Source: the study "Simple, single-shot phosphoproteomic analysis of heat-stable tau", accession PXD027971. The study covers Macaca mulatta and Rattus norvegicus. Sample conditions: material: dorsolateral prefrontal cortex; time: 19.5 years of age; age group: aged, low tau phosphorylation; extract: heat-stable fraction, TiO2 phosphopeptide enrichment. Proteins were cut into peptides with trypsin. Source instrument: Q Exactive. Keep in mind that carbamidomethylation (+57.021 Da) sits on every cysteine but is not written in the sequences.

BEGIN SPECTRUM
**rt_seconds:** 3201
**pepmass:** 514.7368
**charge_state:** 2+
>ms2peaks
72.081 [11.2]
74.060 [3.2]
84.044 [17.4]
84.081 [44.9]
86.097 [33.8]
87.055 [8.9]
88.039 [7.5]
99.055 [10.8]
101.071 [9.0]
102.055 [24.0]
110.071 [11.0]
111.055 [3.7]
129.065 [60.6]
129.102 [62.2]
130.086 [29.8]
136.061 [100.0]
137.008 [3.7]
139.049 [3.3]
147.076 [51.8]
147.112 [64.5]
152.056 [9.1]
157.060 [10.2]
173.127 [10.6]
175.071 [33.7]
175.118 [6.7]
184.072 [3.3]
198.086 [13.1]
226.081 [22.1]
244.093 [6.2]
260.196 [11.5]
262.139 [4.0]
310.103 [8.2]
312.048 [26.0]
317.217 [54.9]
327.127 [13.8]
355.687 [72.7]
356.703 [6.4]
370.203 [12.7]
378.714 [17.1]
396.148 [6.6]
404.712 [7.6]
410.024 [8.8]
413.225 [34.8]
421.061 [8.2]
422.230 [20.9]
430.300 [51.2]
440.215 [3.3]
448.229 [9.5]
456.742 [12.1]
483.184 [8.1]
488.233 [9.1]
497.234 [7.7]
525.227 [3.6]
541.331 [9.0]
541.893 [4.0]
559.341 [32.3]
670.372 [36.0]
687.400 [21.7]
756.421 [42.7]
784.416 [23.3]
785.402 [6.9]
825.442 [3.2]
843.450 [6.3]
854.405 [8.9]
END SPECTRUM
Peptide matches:
  SSS(ph)QELGLK [99%]
Elemental formula: C39H70N11O19P | Theoretical neutral mass: 1027.4587 Da | Mass error: +0.3 ppm | Residues whose order the peaks leave open: none
Peak identities: [(84.044, "imm. E-18"), (84.081, "imm. K-17"), (86.097, "imm. L/I"), (101.071, "imm. Q"), (102.055, "imm. E"), (129.102, "y1-18"), (130.086, "y1-17"), (147.076, "a2"), (147.112, "y1"), (157.060, "b2-18"), (175.071, "b2"), (244.093, "b3-98"), (260.196, "y2"), (317.217, "y3"), (378.714, "y7-98^2"), (422.230, "y8-98^2"), (430.300, "y4"), (541.331, "y5-18"), (559.341, "y5"), (670.372, "y6-17"), (687.400, "y6"), (756.421, "y7-98"), (843.450, "y8-98"), (854.405, "y7")]